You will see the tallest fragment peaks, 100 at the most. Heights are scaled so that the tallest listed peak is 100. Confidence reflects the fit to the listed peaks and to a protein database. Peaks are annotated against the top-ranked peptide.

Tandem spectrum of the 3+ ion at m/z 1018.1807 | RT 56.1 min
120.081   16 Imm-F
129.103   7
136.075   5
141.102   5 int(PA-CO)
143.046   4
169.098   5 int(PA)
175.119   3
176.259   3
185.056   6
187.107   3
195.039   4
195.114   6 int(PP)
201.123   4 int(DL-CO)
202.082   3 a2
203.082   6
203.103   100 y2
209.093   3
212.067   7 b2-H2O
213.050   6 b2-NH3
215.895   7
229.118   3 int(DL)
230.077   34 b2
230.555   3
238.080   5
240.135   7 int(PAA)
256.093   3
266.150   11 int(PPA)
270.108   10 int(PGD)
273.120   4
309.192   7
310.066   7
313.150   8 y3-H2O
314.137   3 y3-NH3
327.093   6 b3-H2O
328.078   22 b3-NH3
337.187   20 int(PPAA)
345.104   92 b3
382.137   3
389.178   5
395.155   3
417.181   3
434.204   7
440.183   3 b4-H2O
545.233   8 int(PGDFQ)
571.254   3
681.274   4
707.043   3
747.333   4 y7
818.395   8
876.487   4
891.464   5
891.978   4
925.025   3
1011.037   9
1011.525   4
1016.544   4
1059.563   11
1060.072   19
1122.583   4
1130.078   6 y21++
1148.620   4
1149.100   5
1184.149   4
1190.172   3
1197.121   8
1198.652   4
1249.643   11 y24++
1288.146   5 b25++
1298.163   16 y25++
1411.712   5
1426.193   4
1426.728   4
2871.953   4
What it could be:
  DNDLPPAAPPVRPSNPRPLPGFPGDFQPS (0.90)
Modifications: none
Molecular formula: C138H206N38O41
Calculated mass: 3051.5203 Da
Intensity explained: 64%
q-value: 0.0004
Termini: one end was not made by the enzyme

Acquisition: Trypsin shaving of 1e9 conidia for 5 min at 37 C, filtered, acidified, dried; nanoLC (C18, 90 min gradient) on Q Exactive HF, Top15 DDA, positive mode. The sample: material: conidial surface peptides (trypsin shaving); medium: potato dextrose agar. Peptides were generated by digestion with trypsin. Spectrometer: Q Exactive HF.